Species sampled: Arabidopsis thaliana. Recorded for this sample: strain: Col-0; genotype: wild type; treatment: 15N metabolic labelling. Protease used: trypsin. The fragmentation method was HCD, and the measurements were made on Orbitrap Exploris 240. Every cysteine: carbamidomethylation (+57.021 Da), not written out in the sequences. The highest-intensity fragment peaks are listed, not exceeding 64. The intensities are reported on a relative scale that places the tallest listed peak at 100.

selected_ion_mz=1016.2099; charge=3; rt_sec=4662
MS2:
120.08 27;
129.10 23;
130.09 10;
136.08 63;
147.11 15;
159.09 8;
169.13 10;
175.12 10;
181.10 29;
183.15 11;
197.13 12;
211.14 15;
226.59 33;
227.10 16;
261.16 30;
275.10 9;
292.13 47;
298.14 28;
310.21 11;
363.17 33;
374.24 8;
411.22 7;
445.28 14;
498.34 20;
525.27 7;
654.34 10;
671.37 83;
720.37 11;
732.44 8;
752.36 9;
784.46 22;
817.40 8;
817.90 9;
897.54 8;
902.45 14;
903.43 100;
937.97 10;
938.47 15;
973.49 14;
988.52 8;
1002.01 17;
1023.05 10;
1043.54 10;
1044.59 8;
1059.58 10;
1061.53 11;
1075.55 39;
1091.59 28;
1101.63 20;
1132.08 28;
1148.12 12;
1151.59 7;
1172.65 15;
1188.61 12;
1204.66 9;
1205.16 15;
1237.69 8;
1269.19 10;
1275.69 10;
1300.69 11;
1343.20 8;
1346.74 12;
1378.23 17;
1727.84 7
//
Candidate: YQAFELIHARWAM(ox)LGAAGFIIPEALNK
Estimated probability: 99%
Elemental formula: C143H216N36O36S
Calculated monoisotopic mass: 3045.5899 Da
Precursor mass error: +5.9 ppm
Matched intensity: 71%
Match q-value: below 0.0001
Observed mass: 3045.608 Da
Order not fixed by the main ion series: Y1-Q2, A9-M13, L14-G15, P22-E23
Ions assigned:
120.08 → immonium F
129.10 → y1-18
130.09 → y1-17
136.08 → immonium Y
147.11 → y1
159.09 → immonium W
183.15 → int IP-28
211.14 → int IP
227.10 → int PE
261.16 → y2
275.10 → b2-17
292.13 → b2
298.14 → int PEA
363.17 → b3
374.24 → y3
411.22 → int IPEA
445.28 → y4
525.27 → int PEALN
654.34 → y6-17
671.37 → y6
752.36 → b6
784.46 → y7
817.40 → b13^2+
817.90 → b13^2+ 13C
897.54 → y8
902.45 → b15^2+
937.97 → b16^2+
938.47 → b16^2+ 13C
973.49 → b17^2+
1002.01 → b18^2+
1023.05 → y19^2+
1044.59 → y9
1059.58 → y20-64^2+
1075.55 → b19^2+
1091.59 → y20^2+
1101.63 → y10
1132.08 → b20^2+
1148.12 → y21^2+
1172.65 → y11
1188.61 → b21^2+
1204.66 → y22^2+
1205.16 → y22^2+ 13C
1269.19 → y23^2+
1378.23 → y25^2+